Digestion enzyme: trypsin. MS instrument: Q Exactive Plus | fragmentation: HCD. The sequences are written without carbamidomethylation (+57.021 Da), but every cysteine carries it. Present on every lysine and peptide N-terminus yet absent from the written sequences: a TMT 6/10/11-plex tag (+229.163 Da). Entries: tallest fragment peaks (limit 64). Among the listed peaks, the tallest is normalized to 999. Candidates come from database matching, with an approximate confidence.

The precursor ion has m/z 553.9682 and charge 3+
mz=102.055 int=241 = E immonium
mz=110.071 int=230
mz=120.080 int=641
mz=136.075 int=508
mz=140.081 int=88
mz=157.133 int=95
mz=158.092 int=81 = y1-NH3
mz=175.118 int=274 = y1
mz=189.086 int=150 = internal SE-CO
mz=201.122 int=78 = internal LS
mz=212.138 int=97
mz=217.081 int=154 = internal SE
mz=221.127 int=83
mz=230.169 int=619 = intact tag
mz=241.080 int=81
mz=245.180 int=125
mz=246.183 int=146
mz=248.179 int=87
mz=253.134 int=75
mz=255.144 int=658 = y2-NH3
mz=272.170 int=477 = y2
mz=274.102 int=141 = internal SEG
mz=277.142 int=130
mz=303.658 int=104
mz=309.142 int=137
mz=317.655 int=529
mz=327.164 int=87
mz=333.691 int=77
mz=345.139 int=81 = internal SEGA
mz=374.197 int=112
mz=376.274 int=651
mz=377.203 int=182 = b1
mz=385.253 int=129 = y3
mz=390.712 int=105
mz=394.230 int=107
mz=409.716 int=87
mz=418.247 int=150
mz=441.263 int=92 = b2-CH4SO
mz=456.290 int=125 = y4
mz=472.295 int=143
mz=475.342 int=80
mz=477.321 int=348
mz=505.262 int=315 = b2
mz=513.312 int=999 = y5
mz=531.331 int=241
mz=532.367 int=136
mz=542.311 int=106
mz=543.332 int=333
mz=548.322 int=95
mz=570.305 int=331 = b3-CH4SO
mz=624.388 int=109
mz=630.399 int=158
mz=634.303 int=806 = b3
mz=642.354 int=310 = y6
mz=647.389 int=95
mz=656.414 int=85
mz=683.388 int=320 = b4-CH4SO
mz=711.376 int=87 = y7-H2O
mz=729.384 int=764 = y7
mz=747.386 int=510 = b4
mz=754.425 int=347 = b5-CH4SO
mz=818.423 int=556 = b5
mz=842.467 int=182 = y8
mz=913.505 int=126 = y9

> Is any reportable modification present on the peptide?
Yes, it bears oxidation on M1.

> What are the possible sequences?
M(ox)QELALSEGALPR - 99%

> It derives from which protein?
DnaJ heat shock protein family (Hsp40) member C13 (Dnajc13, D4AFX7), residues 600 to 612.

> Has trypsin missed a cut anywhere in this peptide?
Zero.